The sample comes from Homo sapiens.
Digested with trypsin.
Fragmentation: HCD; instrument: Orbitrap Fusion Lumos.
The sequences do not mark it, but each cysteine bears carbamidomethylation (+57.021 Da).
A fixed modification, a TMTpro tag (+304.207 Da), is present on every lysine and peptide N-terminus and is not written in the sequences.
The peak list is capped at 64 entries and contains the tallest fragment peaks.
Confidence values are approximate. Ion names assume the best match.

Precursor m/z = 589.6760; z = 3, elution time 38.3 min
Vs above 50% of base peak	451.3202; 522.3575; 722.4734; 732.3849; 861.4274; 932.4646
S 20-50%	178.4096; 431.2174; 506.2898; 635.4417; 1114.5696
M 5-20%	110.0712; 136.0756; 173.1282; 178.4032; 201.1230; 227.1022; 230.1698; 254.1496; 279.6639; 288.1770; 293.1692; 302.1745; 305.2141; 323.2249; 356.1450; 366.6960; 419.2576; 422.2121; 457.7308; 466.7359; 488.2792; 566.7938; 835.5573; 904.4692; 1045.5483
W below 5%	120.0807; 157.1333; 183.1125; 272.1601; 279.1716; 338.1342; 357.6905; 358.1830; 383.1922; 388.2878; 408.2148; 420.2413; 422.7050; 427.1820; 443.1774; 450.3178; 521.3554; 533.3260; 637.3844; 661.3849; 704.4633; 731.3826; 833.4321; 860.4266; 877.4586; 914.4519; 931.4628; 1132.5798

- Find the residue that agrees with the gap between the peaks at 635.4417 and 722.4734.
  The residue matching the gap of 87.0317 is serine (S), residue mass 87.0320.

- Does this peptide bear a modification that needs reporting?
  Modifications to report: none.

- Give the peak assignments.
  522.36 (y2+) | 932.46 (b6+) | 451.32 (y1+) | 722.47 (y4+) | 861.43 (b5+) | 732.38 (b4+) | 506.29 (b2+) | 635.44 (y3+) | 1114.57 (b8-H2O+) | 356.15 (int PEE) | 419.26 (b1+) | 173.13 (int IS-CO) | 254.15 (int AIS-H2O) | 227.10 (int PE) | 488.28 (b2-H2O+) | 201.12 (int IS) | 305.21 (tag ion) | 1045.55 (b7+) | 904.47 (a6+) | 835.56 (y5+) | 833.43 (a5+) | 183.11 (int IS-H2O) | 272.16 (int AIS) | 338.13 (int PEE-H2O) | 427.18 (int PEEA) | 704.46 (y4-H2O+) | 443.18 (int SPEE) | 914.45 (b6-H2O+) | 1132.58 (b8+)

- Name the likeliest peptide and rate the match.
  NSPEEAISLAK
Reliability: 0.99

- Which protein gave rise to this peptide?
  14-3-3 protein sigma (SFN, P31947), residues 185 to 195.

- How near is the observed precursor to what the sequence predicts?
  The m/z should be 589.6763 in theory, so the error is -0.5 ppm.